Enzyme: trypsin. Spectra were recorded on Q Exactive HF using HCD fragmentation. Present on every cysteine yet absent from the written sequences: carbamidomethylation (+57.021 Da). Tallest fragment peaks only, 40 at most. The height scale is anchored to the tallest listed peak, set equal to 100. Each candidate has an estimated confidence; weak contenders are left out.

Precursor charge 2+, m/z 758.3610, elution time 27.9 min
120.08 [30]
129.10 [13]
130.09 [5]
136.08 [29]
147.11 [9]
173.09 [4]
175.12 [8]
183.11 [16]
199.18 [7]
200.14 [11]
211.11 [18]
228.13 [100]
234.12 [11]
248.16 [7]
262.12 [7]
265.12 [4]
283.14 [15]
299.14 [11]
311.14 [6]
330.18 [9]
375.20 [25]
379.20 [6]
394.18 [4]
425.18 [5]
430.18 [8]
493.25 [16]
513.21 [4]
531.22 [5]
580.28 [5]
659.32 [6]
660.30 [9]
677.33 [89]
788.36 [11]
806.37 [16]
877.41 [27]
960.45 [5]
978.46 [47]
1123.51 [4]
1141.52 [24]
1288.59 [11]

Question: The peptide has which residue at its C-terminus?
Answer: Lysine, i.e. K.

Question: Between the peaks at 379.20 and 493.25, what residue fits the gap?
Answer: Delta = 114.05; match: asparagine (N) (residue mass 114.04).

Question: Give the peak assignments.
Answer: 147.11 (y1); 248.16 (y2); 379.20 (y3); 493.25 (y4); 580.28 (y5); 677.33 (y6); 806.37 (y7); 877.41 (y8); 978.46 (y9); 1141.52 (y10); 1288.59 (y11); 228.13 (b2); 375.20 (b3); 129.10 (y1-H2O); 130.09 (y1-NH3); 659.32 (y6-H2O); 660.30 (y6-NH3); 788.36 (y7-H2O); 960.45 (y9-H2O); 1123.51 (y10-H2O); 211.11 (b2-NH3); 200.14 (a2); 173.09 (internal TA); 234.12 (internal NF-CO); 262.12 (internal NF); 265.12 (internal YT); 283.14 (internal FY-CO); 299.14 (internal PSN); 311.14 (internal FY); 425.18 (internal NFY); 430.18 (internal PSNM); 531.22 (internal PSNMT); 120.08 (imm F); 136.08 (imm Y)

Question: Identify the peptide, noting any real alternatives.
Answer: LNFYTAEPSNMTK
Assignment confidence: confident
Other candidates: -

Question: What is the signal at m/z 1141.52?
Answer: Peak m/z 1141.52 -> y10: the last 10 residues (YTAEPSNMTK), charge 1+.

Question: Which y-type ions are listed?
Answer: y1, y2, y3, y4, y5, y6, y7, y8, y9, y10 and y11.